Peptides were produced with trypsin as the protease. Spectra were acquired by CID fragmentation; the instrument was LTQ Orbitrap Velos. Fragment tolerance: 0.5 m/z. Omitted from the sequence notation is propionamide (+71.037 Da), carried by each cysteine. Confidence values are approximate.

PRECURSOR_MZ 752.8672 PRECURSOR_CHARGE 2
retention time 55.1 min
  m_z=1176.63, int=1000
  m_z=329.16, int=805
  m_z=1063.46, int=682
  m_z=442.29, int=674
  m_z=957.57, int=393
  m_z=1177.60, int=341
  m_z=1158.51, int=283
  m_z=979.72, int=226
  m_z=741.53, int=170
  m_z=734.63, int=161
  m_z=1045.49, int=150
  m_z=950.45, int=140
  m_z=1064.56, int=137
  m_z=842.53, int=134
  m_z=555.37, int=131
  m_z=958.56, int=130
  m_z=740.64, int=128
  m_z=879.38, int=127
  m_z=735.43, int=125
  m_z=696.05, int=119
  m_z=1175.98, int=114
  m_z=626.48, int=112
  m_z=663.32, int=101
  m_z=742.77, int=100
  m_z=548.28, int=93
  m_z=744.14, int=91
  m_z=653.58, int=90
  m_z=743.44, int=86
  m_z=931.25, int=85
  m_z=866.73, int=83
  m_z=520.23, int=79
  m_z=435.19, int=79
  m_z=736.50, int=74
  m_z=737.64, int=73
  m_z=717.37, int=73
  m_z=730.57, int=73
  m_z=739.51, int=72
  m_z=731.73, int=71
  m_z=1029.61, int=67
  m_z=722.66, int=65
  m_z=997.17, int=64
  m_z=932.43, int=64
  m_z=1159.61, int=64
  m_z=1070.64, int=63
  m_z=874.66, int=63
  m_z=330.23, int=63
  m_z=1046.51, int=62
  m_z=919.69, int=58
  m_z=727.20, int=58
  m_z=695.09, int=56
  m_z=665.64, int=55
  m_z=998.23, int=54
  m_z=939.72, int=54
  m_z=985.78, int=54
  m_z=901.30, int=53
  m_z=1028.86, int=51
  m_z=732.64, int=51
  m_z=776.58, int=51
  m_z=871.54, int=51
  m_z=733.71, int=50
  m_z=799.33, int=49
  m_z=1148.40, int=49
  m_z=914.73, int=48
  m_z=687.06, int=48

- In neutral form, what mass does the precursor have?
  1503.720 Da, calculated as (m/z − 1.00728) × 2.

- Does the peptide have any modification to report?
  Negative.

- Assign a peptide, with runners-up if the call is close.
  FGDDIDTDAIIPGR, probability 99%

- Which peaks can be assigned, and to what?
  329.16: y3; 435.19: b4; 442.29: y4; 520.23: a5; 548.28: b5; 555.37: y5; 626.48: y6; 663.32: b6; 741.53: y7; 744.14: precursor-H2O++; 842.53: y8; 879.38: b8; 950.45: b9; 957.57: y9; 958.56: y9 M+1; 1045.49: b10-H2O; 1046.51: b10-H2O M+1; 1063.46: b10; 1064.56: b10 M+1; 1070.64: y10; 1158.51: b11-H2O; 1159.61: b11-H2O M+1; 1176.63: b11; 1177.60: b11 M+1

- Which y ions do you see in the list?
  y3, y4, y5, y6, y7, y8, y9 and y10.